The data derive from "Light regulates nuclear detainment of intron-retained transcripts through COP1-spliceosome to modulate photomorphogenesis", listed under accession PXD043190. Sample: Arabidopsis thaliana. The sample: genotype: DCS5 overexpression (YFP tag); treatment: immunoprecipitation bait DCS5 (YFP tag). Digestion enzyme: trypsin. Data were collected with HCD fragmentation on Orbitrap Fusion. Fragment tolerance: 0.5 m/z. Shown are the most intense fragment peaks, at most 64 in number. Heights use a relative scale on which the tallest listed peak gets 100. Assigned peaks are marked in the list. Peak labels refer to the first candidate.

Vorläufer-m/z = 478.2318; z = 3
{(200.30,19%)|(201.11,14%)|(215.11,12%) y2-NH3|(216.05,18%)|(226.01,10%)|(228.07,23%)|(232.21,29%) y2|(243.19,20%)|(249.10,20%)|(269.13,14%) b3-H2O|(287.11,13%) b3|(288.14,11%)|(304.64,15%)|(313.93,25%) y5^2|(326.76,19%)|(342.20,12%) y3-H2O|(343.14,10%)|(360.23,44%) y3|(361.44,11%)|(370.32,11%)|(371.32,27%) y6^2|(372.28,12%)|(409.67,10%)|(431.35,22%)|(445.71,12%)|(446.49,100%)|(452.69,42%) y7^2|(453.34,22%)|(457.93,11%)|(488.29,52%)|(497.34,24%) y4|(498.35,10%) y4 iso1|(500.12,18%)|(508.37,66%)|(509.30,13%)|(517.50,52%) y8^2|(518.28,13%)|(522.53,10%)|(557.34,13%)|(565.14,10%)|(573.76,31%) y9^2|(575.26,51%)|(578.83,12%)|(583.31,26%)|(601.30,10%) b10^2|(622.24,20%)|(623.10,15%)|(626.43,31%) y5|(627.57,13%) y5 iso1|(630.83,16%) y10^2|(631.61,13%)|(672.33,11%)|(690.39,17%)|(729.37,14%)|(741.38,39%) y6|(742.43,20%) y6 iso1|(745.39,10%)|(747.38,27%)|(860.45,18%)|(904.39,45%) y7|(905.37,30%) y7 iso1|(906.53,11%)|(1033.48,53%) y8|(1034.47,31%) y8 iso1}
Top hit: ATNIEYDEHKGR, probability 99%
Mods: none
Formula: C60H93N19O22
Precursor error: -0.5 ppm
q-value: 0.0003
Observed mass: 1431.674 Da
Termini: one end was not made by the enzyme
Order taken from the database: A1-T2, G11-R12